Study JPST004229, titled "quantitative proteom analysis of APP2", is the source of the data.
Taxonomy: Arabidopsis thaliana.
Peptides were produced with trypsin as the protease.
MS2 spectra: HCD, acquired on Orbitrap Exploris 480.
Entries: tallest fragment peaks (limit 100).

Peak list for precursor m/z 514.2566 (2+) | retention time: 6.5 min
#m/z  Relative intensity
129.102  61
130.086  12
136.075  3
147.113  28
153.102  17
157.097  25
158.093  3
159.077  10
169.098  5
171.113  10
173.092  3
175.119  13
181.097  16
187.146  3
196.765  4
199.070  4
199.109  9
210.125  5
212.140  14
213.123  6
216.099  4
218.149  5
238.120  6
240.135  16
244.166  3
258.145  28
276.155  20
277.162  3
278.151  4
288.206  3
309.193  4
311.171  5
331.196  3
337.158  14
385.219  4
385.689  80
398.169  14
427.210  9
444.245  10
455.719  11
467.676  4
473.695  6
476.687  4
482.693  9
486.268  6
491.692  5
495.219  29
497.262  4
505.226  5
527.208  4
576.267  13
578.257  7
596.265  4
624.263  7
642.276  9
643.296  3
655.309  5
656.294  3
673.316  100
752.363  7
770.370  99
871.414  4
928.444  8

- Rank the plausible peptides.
  VGTPPANDEK (99%)

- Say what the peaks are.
  147.113: y1 +K, 276.155: y2 +E, 505.226: y4 +ND, 576.267: y5 +A, 673.316: y6 +P, 337.158: y6^2+, 770.370: y7 +P, 385.689: y7^2+, 871.414: y8 +T, 928.444: y9 +G, 157.097: b2 +VG, 258.145: b3 +T, 752.363: b8, 130.086: y1-NH3, 655.309: y6-H2O, 656.294: y6-NH3, 427.210: y8-H2O^2+, 455.719: y9-H2O^2+, 240.135: b3-H2O, 129.102: a2, 159.077: int. GT, 169.098: int. PA, 171.113: int. TP-CO, 181.097: int. TP-H2O, 199.109: int. TP, 398.169: int. PAND, 495.219: int. PPAND, 527.208: int. PANDE, 624.263: int. PPANDE

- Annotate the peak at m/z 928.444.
  m/z 928.444: y9, the last 9 residues (GTPPANDEK), charge 1+.

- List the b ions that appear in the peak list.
  b2, b3 and b8.